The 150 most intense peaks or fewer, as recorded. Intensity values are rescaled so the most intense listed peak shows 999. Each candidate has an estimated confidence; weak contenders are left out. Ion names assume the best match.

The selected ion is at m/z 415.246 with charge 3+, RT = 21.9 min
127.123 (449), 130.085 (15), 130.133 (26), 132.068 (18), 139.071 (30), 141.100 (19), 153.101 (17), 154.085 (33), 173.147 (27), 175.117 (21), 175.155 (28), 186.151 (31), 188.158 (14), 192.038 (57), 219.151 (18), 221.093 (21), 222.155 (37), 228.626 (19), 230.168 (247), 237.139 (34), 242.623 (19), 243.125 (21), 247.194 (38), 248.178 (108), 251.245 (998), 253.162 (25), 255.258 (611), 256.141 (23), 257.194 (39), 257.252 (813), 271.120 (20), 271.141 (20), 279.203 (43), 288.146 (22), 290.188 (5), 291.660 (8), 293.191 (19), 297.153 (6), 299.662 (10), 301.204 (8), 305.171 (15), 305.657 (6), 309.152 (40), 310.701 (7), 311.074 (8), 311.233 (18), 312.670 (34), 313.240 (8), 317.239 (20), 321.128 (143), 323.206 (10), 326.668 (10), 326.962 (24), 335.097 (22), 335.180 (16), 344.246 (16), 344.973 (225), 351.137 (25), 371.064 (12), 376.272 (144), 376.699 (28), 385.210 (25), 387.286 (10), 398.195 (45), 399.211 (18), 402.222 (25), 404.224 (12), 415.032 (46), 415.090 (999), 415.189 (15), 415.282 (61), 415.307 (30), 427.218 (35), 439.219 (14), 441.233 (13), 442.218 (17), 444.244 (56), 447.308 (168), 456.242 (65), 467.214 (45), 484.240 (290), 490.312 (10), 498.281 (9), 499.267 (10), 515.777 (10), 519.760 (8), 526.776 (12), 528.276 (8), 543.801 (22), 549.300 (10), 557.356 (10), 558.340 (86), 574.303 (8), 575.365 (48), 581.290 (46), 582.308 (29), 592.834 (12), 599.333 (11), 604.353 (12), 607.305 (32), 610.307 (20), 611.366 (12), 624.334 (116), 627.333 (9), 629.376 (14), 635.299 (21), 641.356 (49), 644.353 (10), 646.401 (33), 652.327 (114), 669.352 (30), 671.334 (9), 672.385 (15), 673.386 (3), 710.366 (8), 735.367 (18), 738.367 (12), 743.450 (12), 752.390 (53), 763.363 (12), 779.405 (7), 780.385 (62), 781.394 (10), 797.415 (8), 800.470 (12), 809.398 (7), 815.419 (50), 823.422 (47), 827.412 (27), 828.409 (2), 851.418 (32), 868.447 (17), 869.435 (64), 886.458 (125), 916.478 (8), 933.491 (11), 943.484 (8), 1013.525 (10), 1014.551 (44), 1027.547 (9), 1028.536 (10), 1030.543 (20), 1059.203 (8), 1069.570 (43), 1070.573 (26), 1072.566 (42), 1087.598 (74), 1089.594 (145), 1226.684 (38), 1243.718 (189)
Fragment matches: 127.123 is reporter | 484.240 is b4-NH3 | 230.168 is cleaved tag | 1243.718 is precursor | 447.308 is y2 | 376.272 is y1 | 652.327 is b6-NH3 | 558.340 is y3-NH3 | 780.385 is b7-NH3 | 444.244 is b3 | 641.356 is a6 | 575.365 is y3 | 581.290 is b5-NH3 | 427.218 is b3-NH3 | 646.401 is y4 | 851.418 is b8-NH3 | 669.352 is b6 | 130.133 is reporter | 288.146 is b2 | 271.120 is b2-NH3 | 242.623 is b4-NH3 2+ | 399.211 is b7 2+ | 868.447 is b8 | 335.180 is b6 2+ | 629.376 is y4-NH3 | 743.450 is y5 | 800.470 is y6 | 781.394 is b7-NH3 M+1 | 299.662 is b5 2+ | 326.668 is b6-NH3 2+ | 557.356 is y3-H2O | 797.415 is b7 | 779.405 is b7-H2O
Putative IDs:
1. RMRGPAQAK(tmt) - 99%
Chemical formula: C49[13C]4H95N18[15N]O13S; Monoisotopic mass: 1242.7182 Da; Bonds covered: 7 of 8; Taxon: Homo sapiens; Neutral mass: 1242.716 Da

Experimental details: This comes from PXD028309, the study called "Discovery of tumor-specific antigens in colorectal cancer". Source species: Homo sapiens. CHAPS lysis, W6/32 anti-HLA class I immunoprecipitation of MHC I peptides, TMT labeling (TMT6plex cell lines, TMT10plex tissues), C18 desalting; nanoLC C18 106-min gradient, Orbitrap Exploris 480 positive mode DDA top20. Conditions of this sample: material: cells; strain: RKO; clinical group: colorectal carcinoma; extract: MHC class I immunoprecipitation (W6/32); tmt channels: four technical replicates of one cell line (126-129). enzyme=trypsin. Measurements were performed with Orbitrap Exploris 480 as the instrument.